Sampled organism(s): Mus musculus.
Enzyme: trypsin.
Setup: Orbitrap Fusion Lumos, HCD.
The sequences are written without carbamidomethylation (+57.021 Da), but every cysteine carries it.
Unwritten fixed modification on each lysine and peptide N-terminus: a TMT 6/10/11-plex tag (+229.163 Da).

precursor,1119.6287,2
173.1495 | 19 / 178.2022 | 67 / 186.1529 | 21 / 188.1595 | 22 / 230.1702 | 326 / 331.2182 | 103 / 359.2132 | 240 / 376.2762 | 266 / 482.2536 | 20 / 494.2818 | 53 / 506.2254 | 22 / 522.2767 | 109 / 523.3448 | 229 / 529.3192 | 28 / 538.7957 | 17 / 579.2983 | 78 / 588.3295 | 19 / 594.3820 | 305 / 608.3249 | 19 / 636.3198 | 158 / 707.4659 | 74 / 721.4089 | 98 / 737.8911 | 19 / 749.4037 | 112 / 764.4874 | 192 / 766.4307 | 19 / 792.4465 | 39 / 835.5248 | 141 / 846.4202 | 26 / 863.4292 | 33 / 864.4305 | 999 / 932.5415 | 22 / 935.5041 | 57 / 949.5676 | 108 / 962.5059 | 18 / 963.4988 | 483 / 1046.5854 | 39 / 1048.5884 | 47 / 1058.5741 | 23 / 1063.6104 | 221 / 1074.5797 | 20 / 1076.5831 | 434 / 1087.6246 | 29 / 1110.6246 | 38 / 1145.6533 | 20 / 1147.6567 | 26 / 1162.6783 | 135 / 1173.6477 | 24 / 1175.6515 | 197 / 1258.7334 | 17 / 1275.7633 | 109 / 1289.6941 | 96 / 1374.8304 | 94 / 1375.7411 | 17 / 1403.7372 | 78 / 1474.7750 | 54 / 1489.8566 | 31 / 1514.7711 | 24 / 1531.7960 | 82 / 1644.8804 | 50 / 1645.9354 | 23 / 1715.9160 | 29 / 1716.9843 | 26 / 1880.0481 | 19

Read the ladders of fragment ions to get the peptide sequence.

The precursor appears at m/z 1119.6287 with charge 2+; its neutral mass is 2237.243 Da.

y-ion ladder, read starting at the C-terminus, from H2O plus a proton (19.018):
y1 376.2762: +357.2584 = K(+229.16)
y2 523.3448: +147.0686 = F
y3 594.3820: +71.0372 = A
y4 707.4659: +113.0839 = L/I
y5 764.4874: +57.0215 = G
y6 835.5248: +71.0374 = A
y7 949.5676: +114.0428 = N
y8 1063.6104: +114.0428 = N
y9 1162.6783: +99.0679 = V
y10 1275.7633: +113.0850 = L/I
y11 1374.8304: +99.0671 = V
y12 1489.8566: +115.0262 = D
y ion 1716.9843: +227.1277 = possibly A + R, or L/I + N, or Q + V
y ion 1880.0481: +163.0638 = Y
From the end of the y ladder to the whole peptide (MH+): 358.20 = E with the terminal +229.16

b ions in order from the N-terminus, measured from a proton (1.007):
b1 359.2132: +358.2059 = E with the terminal +229.16
b2 522.2767: +163.0635 = Y
b3 579.2983: +57.0216 = G
b4 636.3198: +57.0215 = G
b5 749.4037: +113.0839 = L/I
b6 864.4305: +115.0268 = D
b7 963.4988: +99.0683 = V
b8 1076.5831: +113.0843 = L/I
b9 1175.6515: +99.0684 = V
b10 1289.6941: +114.0426 = N
b11 1403.7372: +114.0431 = N
b12 1474.7750: +71.0378 = A
b13 1531.7960: +57.0210 = G
b14 1644.8804: +113.0844 = L/I
b15 1715.9160: +71.0356 = A
The whole peptide (MH+ - H2O) lies 504.32 above the last b ion, matching possibly F + K(+229.16)

The match is EYGGLDVLVNNAGIAFK (calculated mass 2237.246 Da). The mass differences alone cannot distinguish L from I.

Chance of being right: 0.99
Peak assignments:
mz,ion
230.1702,whole tag
331.2182,a1
359.2132,b1
376.2762,y1
494.2818,a2
522.2767,b2
523.3448,y2
579.2983,b3
594.3820,y3
608.3249,a4
636.3198,b4
707.4659,y4
721.4089,a5
749.4037,b5
764.4874,y5
835.5248,y6
846.4202,b6-H2O
864.4305,b6
932.5415,y7-NH3
935.5041,a7
949.5676,y7
963.4988,b7
1046.5854,y8-NH3
1048.5884,a8
1058.5741,b8-H2O
1063.6104,y8
1076.5831,b8
1110.6246,precursor-H2O 2+
1145.6533,y9-NH3
1147.6567,a9
1162.6783,y9
1175.6515,b9
1258.7334,y10-NH3
1275.7633,y10
1289.6941,b10
1374.8304,y11
1375.7411,a11
1403.7372,b11
1474.7750,b12
1489.8566,y12
1514.7711,b13-NH3
1531.7960,b13
1644.8804,b14
1715.9160,b15
1716.9843,y15
1880.0481,y16